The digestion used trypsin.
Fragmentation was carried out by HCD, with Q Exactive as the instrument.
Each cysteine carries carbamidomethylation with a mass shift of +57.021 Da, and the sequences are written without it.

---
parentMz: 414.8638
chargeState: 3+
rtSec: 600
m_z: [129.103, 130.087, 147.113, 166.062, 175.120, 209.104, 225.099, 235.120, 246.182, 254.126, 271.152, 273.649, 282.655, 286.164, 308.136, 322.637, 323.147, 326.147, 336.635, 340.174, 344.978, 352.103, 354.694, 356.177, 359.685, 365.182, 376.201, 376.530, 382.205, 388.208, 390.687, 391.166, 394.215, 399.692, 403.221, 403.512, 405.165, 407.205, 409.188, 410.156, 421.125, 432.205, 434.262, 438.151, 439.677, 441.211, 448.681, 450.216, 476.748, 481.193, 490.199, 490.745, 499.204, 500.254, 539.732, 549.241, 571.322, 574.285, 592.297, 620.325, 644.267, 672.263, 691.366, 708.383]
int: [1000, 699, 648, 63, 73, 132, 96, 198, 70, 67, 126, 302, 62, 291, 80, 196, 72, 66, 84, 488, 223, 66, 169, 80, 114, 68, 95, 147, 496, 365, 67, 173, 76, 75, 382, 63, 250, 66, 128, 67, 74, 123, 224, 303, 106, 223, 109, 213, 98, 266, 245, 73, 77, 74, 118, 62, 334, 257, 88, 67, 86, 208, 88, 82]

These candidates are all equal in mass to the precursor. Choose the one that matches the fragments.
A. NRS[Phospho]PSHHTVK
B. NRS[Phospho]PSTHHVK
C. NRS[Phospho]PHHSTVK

C, i.e. NRS[Phospho]PHHSTVK. In terms of matched b and y ions, the counts are 9 for A, 8 for B and 15 for C.

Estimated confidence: 0.99
Explained peaks: 129.103: y1-H2O | 130.087: y1-NH3 | 147.113: y1 | 382.205: precursor-H3PO4+++ | 340.174: b3-H3PO4 | 403.221: y7++ | 571.322: y5 | 438.151: b3 | 286.164: y5++ | 574.285: b5-H3PO4 | 405.165: b6++ | 490.199: b8-H2O++ | 434.262: y4 | 450.216: b8-H3PO4++ | 672.263: b5 | 235.120: internal PH | 354.694: y6++ | 409.188: precursor-NH3+++ | 271.152: b2 | 539.732: b9-H2O++ | 448.681: b7++ | 439.677: b7-H2O++ | 225.099: internal HS | 644.267: a5 | 336.635: b5++ | 708.383: y6 | 308.136: internal HST-H2O | 356.177: b6-H3PO4++ | 499.204: b8++ | 394.215: y7-H2O++ | 399.692: b7-H3PO4++ | 421.125: b3-NH3 | 246.182: y2 | 254.126: b2-NH3 | 410.156: a3 | 326.147: internal HST